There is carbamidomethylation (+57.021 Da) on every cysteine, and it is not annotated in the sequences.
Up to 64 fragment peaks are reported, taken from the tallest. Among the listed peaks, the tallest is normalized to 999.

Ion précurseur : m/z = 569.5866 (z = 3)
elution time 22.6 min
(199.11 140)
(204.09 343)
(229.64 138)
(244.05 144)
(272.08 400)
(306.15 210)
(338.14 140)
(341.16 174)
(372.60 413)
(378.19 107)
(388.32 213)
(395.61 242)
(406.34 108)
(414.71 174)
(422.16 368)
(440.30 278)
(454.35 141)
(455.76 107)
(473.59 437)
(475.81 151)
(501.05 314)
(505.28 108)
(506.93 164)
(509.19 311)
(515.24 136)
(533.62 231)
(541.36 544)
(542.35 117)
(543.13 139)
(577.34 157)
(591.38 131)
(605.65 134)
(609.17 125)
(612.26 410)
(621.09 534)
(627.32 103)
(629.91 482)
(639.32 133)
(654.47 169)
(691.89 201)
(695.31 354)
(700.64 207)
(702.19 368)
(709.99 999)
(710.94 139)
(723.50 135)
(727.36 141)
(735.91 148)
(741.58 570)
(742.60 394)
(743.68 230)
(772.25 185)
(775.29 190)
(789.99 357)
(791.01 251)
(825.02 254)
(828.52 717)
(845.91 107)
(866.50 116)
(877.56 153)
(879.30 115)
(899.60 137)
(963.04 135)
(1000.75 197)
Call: QCCEETASSISLHGK 0.99
Modifications: only the fixed ones; Error: -1.2 ppm; Cleavages seen: 12 of 14; Protein: Complement component C9 (C9, P02748); Residues: 253-267; Cleavage: one end was not made by the enzyme
Ion assignments: y2 +GK (204.09), y3 +H (341.16), y4 +L (454.35), y5 +S (541.36), y6 +I (654.47), y7 +S (741.58), y8 +S (828.52), y9 +A (899.60), y10 +T (1000.75), y10++ (501.05), y12++ +EE (629.91), y13++ +C (709.99), y14++ +C (789.99), b7 (879.30), b7++ (440.30), b11++ (627.32), y5 isotope (542.35)

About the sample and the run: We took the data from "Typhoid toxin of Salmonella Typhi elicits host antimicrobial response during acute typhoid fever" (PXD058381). The specimen is from Homo sapiens. Recorded for this sample: material: blood plasma, immunodepleted of 14 abundant proteins. The protein sample was treated with trypsin for digestion. Note that the data were acquired on LTQ Orbitrap Elite with CID fragmentation. Fragment tolerance: 0.5 m/z.